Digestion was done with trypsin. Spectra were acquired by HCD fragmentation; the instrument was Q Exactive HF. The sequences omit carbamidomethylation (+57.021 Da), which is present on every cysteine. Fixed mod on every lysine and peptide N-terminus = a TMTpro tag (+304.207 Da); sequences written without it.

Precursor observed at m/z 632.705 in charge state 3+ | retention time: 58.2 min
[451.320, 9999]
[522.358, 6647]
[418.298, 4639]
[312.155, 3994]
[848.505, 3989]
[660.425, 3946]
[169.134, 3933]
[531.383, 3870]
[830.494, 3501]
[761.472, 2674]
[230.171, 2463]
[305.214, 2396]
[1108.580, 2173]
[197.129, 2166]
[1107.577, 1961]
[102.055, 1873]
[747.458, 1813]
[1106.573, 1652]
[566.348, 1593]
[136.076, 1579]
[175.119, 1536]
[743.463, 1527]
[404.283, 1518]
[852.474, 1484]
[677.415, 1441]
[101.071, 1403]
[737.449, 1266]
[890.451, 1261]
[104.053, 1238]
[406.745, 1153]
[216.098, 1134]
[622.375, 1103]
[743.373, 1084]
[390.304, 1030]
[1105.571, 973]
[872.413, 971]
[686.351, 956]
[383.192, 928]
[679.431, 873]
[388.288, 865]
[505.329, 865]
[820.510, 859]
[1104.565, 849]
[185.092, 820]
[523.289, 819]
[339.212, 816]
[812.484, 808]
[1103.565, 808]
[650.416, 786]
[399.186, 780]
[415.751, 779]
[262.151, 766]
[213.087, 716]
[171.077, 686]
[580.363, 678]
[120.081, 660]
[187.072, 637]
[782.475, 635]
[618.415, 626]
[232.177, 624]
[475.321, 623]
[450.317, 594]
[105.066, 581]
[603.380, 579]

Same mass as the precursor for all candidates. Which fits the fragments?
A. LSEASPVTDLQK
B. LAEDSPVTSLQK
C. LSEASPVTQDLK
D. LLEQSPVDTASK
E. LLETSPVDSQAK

LLETSPVDSQAK (E).

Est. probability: 99%
Assigned peaks:
y1 451.320
y2 522.358
b1 418.298
internal-PVD 312.155
b5 848.505
b3 660.425
internal-PV-CO 169.134
b2 531.383
b5-H2O 830.494
b4 761.472
whole tag 305.214
internal-PV 197.129
immonium E 102.055
b4-H2O 743.463
y5 852.474
immonium Q 101.071
y4 737.449
internal-SQ 216.098
a1 390.304
y2-NH3 505.329
a5 820.510
internal-SP 185.092
y3 650.416
internal-SPVD 399.186